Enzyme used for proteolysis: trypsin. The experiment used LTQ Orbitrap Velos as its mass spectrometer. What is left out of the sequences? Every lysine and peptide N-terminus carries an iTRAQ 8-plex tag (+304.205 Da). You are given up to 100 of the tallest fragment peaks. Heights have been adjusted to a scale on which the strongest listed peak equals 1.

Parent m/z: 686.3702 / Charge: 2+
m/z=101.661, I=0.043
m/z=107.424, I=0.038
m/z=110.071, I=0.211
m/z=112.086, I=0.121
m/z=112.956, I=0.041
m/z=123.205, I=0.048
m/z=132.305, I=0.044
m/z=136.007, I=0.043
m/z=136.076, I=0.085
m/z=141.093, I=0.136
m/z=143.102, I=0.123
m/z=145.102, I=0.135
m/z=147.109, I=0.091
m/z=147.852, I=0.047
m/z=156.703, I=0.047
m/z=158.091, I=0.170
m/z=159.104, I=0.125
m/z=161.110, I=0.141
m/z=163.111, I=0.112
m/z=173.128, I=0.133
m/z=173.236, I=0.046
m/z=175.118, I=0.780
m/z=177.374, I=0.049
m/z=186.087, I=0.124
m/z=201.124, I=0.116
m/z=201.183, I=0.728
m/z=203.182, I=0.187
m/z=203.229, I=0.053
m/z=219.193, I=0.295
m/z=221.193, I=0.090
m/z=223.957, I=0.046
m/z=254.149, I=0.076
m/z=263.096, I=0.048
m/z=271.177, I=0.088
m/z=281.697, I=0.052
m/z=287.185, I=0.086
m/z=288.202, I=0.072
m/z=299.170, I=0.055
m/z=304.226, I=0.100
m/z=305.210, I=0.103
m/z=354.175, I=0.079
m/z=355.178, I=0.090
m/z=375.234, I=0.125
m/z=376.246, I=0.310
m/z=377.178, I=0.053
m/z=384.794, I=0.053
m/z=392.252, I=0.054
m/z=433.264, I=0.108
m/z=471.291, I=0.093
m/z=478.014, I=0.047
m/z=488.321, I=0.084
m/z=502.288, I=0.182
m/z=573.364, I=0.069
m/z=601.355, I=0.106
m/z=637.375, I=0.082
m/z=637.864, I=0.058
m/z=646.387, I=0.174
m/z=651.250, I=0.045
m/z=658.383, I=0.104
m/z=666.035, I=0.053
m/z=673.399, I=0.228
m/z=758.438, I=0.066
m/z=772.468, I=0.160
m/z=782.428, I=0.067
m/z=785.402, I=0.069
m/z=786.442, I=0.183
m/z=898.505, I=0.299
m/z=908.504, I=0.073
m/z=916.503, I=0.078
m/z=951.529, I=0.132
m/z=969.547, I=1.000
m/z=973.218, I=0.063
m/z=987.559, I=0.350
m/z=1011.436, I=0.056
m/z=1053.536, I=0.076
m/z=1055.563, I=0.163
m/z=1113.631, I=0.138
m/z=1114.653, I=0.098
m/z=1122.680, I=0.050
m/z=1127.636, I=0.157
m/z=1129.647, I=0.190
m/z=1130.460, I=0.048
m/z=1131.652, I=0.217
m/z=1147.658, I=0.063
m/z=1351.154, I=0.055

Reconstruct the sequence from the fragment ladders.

Charge 2+ and m/z 686.3702 put the neutral mass of the precursor at 1370.726 Da.

For the y series, read from the C-terminus and start from water plus a proton (19.018):
y1 175.118: +156.100 = R
y2 288.202: +113.084 = L/I
y3 375.234: +87.032 = S
y4 488.321: +113.087 = L/I
y6 673.399: +185.078 = possibly A + N, or G + Q (order not shown)
y7 772.468: +99.069 = V
From the last y ion to the whole peptide (MH+): 599.27 = an unread stretch

For the b series, read from the N-terminus and start from a proton (1.007):
b1 376.246: +375.239 = A with the terminal +304.21
b2 433.264: +57.018 = G

The complement of y 772.468 lies 167.01 from b 433.264: S(+79.97)

So far the sequence reads AGS(ph)V[185.078]LSLR, with masses in place of the unread parts. Any L could be I.

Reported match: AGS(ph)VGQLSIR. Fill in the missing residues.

Gap 185.078 -> GQ (185.080)
Whole peptide: calculated 1370.723 Da, measured 1370.726.

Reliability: almost certain, 99%
Annotation:
175.118 y1
376.246 b1
898.505 y9-H3PO4
673.399 y6
786.442 b6-H3PO4
502.288 b3-H3PO4
158.091 y1-NH3
772.468 y7
375.234 y3
112.086 immonium R-NH3
433.264 b2
601.355 b4-H3PO4
658.383 b5-H3PO4
305.210 whole tag
471.291 y4-NH3
271.177 y2-NH3
488.321 y4
637.375 p-H3PO4^2
288.202 y2
299.170 internal-GQL